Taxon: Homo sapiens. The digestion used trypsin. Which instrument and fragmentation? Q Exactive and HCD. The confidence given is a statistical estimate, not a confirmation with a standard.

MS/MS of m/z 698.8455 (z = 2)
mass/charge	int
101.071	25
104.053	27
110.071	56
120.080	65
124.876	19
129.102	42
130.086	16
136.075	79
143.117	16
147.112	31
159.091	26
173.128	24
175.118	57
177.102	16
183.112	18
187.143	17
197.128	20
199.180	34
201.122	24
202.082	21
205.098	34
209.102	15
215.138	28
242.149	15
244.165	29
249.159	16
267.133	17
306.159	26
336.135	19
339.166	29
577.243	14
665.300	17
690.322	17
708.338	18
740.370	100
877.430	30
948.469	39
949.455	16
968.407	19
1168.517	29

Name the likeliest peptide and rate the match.
GFMLAHPYGFTR - 0.99

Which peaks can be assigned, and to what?
175.118 is y1 | 740.370 is y6 | 877.430 is y7 | 948.469 is y8 | 205.098 is b2 | 336.135 is b3 | 177.102 is a2 | 690.322 is parent-NH3 2+ | 209.102 is AH internal | 104.053 is imm. M | 110.071 is imm. H | 120.080 is imm. F | 136.075 is imm. Y

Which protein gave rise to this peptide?
Pancreatic alpha-amylase (AMY2A, P04746), residues 341 to 352 (other genes whose proteins hold it: 2).

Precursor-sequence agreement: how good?
m/z (calc) = 698.8452; error = +0.5 ppm.

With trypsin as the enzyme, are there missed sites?
No, none.